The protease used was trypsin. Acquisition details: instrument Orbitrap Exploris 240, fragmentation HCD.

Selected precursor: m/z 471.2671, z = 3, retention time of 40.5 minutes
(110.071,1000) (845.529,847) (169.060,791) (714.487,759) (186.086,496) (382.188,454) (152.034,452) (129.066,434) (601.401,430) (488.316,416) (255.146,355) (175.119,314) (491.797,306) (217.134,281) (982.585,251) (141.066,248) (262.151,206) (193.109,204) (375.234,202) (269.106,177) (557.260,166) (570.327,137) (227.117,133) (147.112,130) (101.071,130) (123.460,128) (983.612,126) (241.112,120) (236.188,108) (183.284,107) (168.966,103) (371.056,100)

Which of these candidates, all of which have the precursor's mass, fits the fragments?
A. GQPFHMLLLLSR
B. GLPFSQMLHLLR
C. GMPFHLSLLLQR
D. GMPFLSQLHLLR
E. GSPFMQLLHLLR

A; GQPFHMLLLLSR.

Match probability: 99%
Matched peaks:
mz,ion
101.071,imm(Q)
110.071,imm(H)
169.060,b2-NH3+
175.119,y1+
186.086,b2+
241.112,int(HM-CO)
255.146,a3+
262.151,y2+
269.106,int(HM)
375.234,y3+
382.188,int(PFH)
488.316,y4+
491.797,y8++
601.401,y5+
714.487,y6+
845.529,y7+
982.585,y8+